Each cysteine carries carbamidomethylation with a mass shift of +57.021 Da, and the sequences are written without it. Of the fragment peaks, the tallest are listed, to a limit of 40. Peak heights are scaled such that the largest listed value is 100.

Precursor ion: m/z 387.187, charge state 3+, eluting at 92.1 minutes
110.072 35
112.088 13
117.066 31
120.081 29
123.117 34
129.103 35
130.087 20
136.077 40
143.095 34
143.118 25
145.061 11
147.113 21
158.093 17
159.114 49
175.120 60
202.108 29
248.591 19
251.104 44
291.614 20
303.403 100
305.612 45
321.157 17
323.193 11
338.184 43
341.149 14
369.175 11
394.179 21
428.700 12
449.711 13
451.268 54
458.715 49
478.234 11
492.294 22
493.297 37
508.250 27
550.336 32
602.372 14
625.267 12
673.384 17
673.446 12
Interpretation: GSVVDNVLYR with a calcium ion in place of two protons (+37.947 Da) (unlocalised)
Certainty: probable
Precursor neutral mass: 1158.539 Da
Fragment matches:
ion	m/z
imm. R-NH3	112.088
a2	117.066
imm. Y	136.077
b2	145.061
y1-NH3	158.093
y1	175.120
y2-NH3	321.157
y2	338.184
y7-H2O++	449.711
y3	451.268
y7++	458.715
y8++	508.250
y4	550.336

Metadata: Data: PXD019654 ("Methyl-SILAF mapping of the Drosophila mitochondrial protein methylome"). The sample was sourced from Drosophila melanogaster. The digesting enzyme was trypsin. The technique used to fragment the peptides was HCD.